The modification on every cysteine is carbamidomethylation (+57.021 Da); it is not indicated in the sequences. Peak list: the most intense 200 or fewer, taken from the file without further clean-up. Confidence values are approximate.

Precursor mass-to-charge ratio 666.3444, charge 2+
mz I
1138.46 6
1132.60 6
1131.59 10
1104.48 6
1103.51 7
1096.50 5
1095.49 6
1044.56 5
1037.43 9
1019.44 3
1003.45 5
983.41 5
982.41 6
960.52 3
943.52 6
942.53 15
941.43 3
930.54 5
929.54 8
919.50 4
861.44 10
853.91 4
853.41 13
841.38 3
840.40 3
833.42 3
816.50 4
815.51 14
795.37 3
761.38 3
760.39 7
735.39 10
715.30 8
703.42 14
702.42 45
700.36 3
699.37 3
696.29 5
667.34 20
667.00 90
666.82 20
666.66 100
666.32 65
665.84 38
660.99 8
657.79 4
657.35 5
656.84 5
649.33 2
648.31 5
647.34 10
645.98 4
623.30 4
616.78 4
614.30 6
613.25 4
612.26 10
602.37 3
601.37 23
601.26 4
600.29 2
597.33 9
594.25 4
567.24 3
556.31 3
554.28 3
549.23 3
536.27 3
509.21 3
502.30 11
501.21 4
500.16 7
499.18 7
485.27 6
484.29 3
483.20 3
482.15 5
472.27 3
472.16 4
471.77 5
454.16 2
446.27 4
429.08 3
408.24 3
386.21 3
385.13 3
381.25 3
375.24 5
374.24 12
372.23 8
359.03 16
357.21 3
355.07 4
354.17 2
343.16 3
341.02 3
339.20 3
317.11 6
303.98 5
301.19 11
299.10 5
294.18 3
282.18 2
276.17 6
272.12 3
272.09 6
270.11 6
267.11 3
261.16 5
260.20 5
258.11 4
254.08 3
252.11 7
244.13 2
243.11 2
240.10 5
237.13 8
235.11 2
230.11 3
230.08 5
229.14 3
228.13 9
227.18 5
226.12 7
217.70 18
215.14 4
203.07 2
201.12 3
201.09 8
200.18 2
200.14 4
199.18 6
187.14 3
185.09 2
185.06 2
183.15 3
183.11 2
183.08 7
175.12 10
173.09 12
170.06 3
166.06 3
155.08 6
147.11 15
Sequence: EASDNLTVQNLK
Probability: 0.99
PTMs: none | Elemental formula: C55H94N16O22 | Calculated mass: 1330.6729 Da | Precursor mass error: +1.0 ppm | Explained intensity: 24% | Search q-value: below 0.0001 | Protein's organism: Bos taurus | Measured neutral mass: 1330.674 Da
Peak annotations: 147.11 [y1] | 173.09 [a2] | 183.08 [b2-H2O] | 201.09 [b2] | 260.20 [y2] | 270.11 [b3-H2O] | 299.10 [int(SDN-H2O)] | 317.11 [int(SDN)] | 343.16 [int(DNL)] | 357.21 [y3-NH3] | 374.24 [y3] | 385.13 [b4-H2O] | 485.27 [y4-NH3] | 499.18 [b5-H2O] | 500.16 [b5-NH3] | 502.30 [y4] | 601.37 [y5] | 602.37 [y5 M+1] | 612.26 [b6-H2O] | 613.25 [b6-NH3] | 702.42 [y6] | 703.42 [y6 M+1] | 815.51 [y7] | 929.54 [y8] | 930.54 [y8 M+1] | 941.43 [b9-NH3] | 1044.56 [y9] | 1131.59 [y10] | 1132.60 [y10 M+1]

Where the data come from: Sampled organism(s): Bos taurus. Sample conditions: material: testes parenchyma. Proteins were subjected to digestion with trypsin. Tandem mass spectra were obtained on Q Exactive by means of HCD fragmentation.